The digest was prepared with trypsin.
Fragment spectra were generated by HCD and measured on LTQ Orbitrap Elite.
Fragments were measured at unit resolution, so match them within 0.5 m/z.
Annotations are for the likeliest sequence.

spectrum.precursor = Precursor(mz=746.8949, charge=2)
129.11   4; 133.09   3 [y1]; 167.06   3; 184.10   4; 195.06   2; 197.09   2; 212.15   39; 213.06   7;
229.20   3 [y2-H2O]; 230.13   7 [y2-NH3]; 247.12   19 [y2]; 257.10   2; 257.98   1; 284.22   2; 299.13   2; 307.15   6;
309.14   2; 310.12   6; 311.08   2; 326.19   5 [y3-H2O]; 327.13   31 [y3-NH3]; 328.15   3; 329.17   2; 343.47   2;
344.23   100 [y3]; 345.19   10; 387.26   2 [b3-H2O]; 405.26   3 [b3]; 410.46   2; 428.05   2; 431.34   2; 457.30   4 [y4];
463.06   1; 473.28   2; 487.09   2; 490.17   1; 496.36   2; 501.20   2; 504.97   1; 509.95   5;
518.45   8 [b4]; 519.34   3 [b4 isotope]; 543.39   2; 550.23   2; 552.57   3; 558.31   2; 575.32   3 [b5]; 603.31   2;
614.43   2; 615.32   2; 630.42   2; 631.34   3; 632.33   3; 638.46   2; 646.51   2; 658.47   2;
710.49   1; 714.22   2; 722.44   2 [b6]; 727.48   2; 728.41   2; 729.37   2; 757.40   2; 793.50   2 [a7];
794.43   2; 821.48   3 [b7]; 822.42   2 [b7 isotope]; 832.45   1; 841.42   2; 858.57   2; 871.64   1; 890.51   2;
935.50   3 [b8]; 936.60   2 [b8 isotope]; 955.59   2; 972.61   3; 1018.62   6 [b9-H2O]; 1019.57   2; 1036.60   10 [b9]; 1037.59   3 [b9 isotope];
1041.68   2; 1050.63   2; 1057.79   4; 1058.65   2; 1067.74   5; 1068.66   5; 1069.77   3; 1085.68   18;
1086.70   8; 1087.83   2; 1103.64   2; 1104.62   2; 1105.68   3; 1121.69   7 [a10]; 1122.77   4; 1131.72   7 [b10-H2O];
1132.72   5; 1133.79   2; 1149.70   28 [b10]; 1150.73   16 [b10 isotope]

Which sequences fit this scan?
KYLLGM[Oxidation]VNTLPNN
Chance of being right: 99%

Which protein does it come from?
cellulase (Ccel_1060, B8I9G0, Ruminiclostridium cellulolyticum), residues 283 to 295.

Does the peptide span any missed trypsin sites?
Count: 1. Location: after K1.